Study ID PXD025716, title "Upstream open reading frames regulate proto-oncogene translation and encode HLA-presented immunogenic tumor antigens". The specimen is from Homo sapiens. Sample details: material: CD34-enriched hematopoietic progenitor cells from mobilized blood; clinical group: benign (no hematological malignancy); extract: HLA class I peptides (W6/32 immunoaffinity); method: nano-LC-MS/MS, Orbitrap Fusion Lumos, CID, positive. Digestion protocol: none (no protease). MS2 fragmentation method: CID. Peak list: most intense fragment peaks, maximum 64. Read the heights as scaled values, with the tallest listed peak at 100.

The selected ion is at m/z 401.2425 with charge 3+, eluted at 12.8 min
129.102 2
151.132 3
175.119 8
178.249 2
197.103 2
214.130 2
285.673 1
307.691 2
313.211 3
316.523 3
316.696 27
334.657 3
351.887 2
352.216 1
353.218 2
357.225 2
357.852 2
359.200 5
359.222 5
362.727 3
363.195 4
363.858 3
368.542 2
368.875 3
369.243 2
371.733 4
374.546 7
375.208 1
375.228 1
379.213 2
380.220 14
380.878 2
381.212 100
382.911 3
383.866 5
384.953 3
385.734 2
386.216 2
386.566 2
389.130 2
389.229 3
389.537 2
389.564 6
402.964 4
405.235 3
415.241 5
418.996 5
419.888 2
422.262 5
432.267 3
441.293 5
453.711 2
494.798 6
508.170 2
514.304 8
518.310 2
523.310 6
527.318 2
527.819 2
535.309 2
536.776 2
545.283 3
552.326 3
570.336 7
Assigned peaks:
| m/z | ion |
|---|---|
| 175.119 | y1 +R |
| 432.267 | y3 +TR |
| 316.696 | y5^2 +SI |
| 494.798 | y8^2 +VKE |
| 214.130 | b2 +GR |
| 441.293 | b4 +VK |
| 570.336 | b5 +E |
| 285.673 | b5^2 |
| 385.734 | b7^2 +SI |
| 514.304 | b9^2 +TR |
| 313.211 | y2-H2O |
| 415.241 | y3-NH3 |
| 307.691 | y5-H2O^2 |
| 197.103 | b2-NH3 |
| 552.326 | b5-H2O |
Proposed peptide: GRVKESITRR
P(correct): 99%
Mods: none | Molecular formula: C49H92N20O15 | Calculated monoisotopic mass: 1200.7051 Da | Precursor error: +0.5 ppm | Matched intensity: 26% | Backbone bonds with an ion: 5 of 9 | Protein: Filamin-A (FLNA, P21333) | Neutral mass: 1200.706 Da | Order taken from the database: G1-R2, V3-K4, S6-I7, T8-R9